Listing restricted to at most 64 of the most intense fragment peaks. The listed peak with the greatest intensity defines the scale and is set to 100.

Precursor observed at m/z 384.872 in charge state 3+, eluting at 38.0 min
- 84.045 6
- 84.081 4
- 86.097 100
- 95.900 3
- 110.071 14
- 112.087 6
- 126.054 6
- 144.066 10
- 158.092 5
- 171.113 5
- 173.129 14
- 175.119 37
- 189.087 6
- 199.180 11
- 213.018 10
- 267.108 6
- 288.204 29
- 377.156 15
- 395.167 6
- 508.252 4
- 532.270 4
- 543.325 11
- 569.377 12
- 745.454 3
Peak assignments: {"84.045": "imm(E-18)", "86.097": "imm(L/I)", "110.071": "imm(H)", "112.087": "imm(R-17)", "158.092": "y(1)-17", "175.119": "y(1)", "267.108": "b(2)", "288.204": "y(2)", "377.156": "b(3)-18", "395.167": "b(3)", "508.252": "b(4)", "532.270": "y(4)"}
Best candidate: HEQLIEDIR (99%)
Formula: C49H81N15O17
Calculated monoisotopic mass: 1151.5935 Da
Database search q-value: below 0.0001
Measured neutral mass: 1151.594 Da
Residues the ladder does not order: H1-E2, E6-D7

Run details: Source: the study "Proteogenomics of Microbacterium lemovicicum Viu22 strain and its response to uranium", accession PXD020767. Sample species: Microbacterium sp. LEw-1055. Recorded for this sample: strain: Viu22. The enzyme used for digestion was trypsin. Measurements were performed with Q Exactive HF as the instrument.